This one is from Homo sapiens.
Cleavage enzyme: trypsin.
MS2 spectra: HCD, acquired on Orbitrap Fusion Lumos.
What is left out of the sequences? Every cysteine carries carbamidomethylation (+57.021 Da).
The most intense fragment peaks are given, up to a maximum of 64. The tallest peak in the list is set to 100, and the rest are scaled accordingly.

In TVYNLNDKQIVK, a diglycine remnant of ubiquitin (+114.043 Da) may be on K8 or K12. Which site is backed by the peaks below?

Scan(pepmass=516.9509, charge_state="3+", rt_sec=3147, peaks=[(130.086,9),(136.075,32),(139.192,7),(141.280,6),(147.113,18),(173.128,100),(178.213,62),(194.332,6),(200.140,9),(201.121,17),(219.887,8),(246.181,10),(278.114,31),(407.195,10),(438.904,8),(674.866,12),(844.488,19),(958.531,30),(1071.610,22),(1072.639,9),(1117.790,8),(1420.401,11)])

The residue carrying it is K8: TVYNLNDK[GG]QIVK. Localization to K8 is in line with y1 at 147.113 and y2 at 246.181; localization to K12 is not.

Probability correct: 0.99
Peak labels: 173.13 -> a2 | 136.08 -> immonium Y | 278.11 -> YN internal | 958.53 -> y7 | 1071.61 -> y8 | 844.49 -> y6 | 147.11 -> y1 | 201.12 -> b2 | 674.87 -> y10^2+ | 246.18 -> y2 | 130.09 -> y1-NH3